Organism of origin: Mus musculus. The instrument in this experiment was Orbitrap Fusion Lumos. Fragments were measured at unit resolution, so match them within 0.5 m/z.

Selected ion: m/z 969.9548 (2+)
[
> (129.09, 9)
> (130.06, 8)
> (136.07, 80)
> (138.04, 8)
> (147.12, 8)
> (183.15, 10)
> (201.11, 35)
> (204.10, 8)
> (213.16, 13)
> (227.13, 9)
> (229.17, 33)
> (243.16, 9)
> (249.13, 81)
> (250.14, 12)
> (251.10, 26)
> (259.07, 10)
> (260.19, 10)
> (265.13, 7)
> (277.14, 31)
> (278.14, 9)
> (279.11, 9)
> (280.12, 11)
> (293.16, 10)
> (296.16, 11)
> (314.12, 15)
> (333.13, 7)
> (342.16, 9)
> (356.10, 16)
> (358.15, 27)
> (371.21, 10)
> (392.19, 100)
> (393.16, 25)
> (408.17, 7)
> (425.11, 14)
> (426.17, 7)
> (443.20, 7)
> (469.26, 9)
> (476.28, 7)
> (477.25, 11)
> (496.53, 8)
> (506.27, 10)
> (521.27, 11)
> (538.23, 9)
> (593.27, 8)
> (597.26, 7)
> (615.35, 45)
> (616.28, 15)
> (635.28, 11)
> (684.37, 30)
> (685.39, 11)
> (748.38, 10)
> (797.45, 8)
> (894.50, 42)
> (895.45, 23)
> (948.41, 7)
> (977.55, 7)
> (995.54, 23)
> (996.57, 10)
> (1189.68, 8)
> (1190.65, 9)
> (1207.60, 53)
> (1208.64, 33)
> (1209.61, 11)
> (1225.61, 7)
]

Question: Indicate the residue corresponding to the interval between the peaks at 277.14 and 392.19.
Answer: The distance between the peaks is 115.05, which fits the residue mass of aspartate (D), 115.03.

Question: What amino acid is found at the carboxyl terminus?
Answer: Residue: lysine (K).

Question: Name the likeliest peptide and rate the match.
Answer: YIDLEPDTPLS(+79.97)PEELK - confident

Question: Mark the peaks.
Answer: 129.09: y1-H2O, 147.12: y1, 243.16: y2-NH3, 249.13: a2, 259.07: b2-H2O, 260.19: y2, 277.14: b2, 371.21: y3-H2O, 392.19: b3, 393.16: b3 iso1, 477.25: a4, 597.26: y5-H2O, 615.35: y5, 684.37: y6-H3PO4, 685.39: y6-H3PO4 iso1, 797.45: y7-H3PO4, 894.50: y8-H3PO4, 895.45: y7, 995.54: y9-H3PO4, 996.57: y9-H3PO4 iso1, 1207.60: y11-H3PO4